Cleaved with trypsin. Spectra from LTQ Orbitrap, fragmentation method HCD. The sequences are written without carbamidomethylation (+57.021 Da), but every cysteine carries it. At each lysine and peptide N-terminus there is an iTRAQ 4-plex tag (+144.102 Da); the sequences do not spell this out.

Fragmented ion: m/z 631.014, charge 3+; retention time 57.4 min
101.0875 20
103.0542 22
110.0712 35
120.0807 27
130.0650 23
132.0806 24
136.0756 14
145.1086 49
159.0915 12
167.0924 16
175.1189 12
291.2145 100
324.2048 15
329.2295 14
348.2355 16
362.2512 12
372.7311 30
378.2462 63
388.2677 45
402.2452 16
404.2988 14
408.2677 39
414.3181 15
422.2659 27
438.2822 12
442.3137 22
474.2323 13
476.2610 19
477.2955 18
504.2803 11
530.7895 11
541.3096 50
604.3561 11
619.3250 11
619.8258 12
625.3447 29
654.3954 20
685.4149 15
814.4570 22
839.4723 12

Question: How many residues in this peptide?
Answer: A total of 14 residues.

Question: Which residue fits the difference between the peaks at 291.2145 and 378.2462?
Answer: The separation is 87.0317, consistent with serine (S) at residue mass 87.0320.

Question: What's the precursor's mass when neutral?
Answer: Evaluating 3 × (m/z − 1.00728) gives 1890.020 Da.

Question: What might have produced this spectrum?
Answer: LALWGEHTGQLYSK
Match confidence: very high, 99%
Lower-ranked matches: none found

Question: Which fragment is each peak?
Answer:
291.2145,y1
378.2462,y2
541.3096,y3
145.1086,intact tag
110.0712,immonium H
625.3447,prec-17^3
442.3137,b3
814.4570,b6
654.3954,y4
476.2610,b7^2
685.4149,b5
414.3181,a3
136.0756,immonium Y
329.2295,b2
159.0915,immonium W
619.8258,b10^2 iso1
839.4723,y6
619.3250,b10^2